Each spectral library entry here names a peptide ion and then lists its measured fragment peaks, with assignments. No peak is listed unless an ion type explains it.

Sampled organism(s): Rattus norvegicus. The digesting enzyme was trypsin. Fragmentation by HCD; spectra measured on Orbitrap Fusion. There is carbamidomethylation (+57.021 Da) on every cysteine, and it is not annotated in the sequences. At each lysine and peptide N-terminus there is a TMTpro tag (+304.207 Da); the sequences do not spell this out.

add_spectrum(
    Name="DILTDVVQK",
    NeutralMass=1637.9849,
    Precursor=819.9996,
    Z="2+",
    ms2={197.129: (23, "int LT-18"), 215.139: (22, "int LT"), 217.082: (18, "int TD"), 305.214: (271, "intact tag"), 316.151: (24, "int TDV"), 392.246: (17, "a1"), 420.241: (999, "b1"), 451.320: (596, "y1"), 505.330: (110, "a2"), 533.325: (405, "b2"), 561.368: (75, "y2-18"), 562.352: (193, "y2-17"), 579.378: (269, "y2"), 618.413: (52, "a3"), 646.409: (311, "b3"), 678.447: (230, "y3"), 729.448: (52, "b4-18"), 747.458: (73, "b4"), 777.515: (218, "y4"), 844.473: (46, "b5-18"), 862.484: (749, "b5"), 892.543: (83, "y5"), 933.557: (56, "a6"), 961.552: (304, "b6"), 993.591: (96, "y6"), 1032.629: (19, "a7"), 1060.621: (171, "b7"), 1106.672: (44, "y7"), 1188.676: (44, "b8"), 1219.755: (32, "y8")}
)
Estimated confidence: almost certain

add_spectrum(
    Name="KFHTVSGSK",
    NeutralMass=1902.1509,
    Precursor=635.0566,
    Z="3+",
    ms2={305.214: (865, "intact tag"), 369.262: (173, "b1(2+)"), 442.796: (143, "b2(2+)"), 451.320: (962, "y1"), 511.325: (419, "b3(2+)"), 538.352: (329, "y2"), 552.845: (202, "b4-18(2+)"), 561.849: (228, "b4(2+)"), 595.373: (401, "y3"), 682.405: (999, "y4"), 737.516: (265, "b1"), 781.474: (443, "y5"), 864.517: (212, "y6-18"), 882.521: (396, "y6"), 1019.580: (196, "y7"), 1166.644: (118, "y8")}
)
Estimated confidence: almost certain

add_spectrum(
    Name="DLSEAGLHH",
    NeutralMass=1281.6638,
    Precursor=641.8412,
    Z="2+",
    ms2={156.077: (999, "y1"), 223.156: (23, "int LH-28"), 251.151: (40, "int LH"), 275.125: (577, "y2-18"), 293.135: (72, "y2"), 305.214: (102, "intact tag"), 308.171: (25, "int GLH"), 379.208: (41, "int AGLH"), 420.241: (321, "b1"), 463.241: (24, "y4"), 505.329: (28, "a2"), 533.325: (182, "b2"), 534.278: (38, "y5"), 555.300: (24, "b8-18(2+)"), 592.362: (26, "a3"), 602.347: (72, "b3-18"), 620.357: (137, "b3"), 721.405: (60, "a4"), 731.389: (38, "b4-18"), 749.400: (311, "b4"), 792.442: (26, "a5"), 820.437: (195, "b5"), 849.460: (30, "a6"), 859.449: (49, "b6-18"), 863.439: (28, "y8"), 877.459: (791, "b6"), 962.548: (169, "a7"), 990.543: (247, "b7")}
)
Estimated confidence: almost certain

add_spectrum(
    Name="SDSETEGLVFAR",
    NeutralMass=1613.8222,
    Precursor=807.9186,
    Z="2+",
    ms2={120.081: (164, "immonium F"), 157.108: (43, "y1-18"), 158.092: (198, "y1-17"), 175.119: (553, "y1"), 187.071: (31, "int EG"), 191.118: (65, "int FA-28"), 213.087: (37, "int ET-18"), 219.113: (61, "int FA"), 219.149: (33, "int VF-28"), 229.129: (121, "y2-17"), 231.097: (53, "int ET"), 246.156: (103, "y2"), 247.144: (52, "int VF"), 270.181: (69, "int GLV"), 288.118: (70, "int TEG"), 300.155: (27, "int EGL"), 305.214: (138, "intact tag"), 318.181: (26, "int VFA"), 364.251: (54, "a1"), 376.198: (185, "y3-17"), 392.246: (167, "b1"), 393.224: (134, "y3"), 401.202: (36, "int TEGL"), 475.266: (44, "y4-17"), 492.292: (80, "y4"), 507.273: (374, "b2"), 594.305: (62, "b3"), 605.376: (53, "y5"), 645.371: (48, "y6-17"), 662.398: (915, "y6"), 695.352: (46, "a4"), 705.337: (25, "b4-18"), 723.348: (235, "b4"), 791.441: (105, "y7"), 824.396: (87, "b5"), 874.476: (27, "y8-18"), 892.488: (427, "y8"), 935.425: (38, "b6-18"), 953.438: (87, "b6"), 1003.516: (30, "y9-18"), 1010.459: (516, "b7"), 1021.531: (45, "y9"), 1090.553: (76, "y10-18"), 1095.546: (71, "a8"), 1108.562: (999, "y10"), 1123.543: (163, "b8"), 1206.560: (28, "y11-17"), 1222.612: (53, "b9"), 1223.587: (104, "y11")}
)
Estimated confidence: almost certain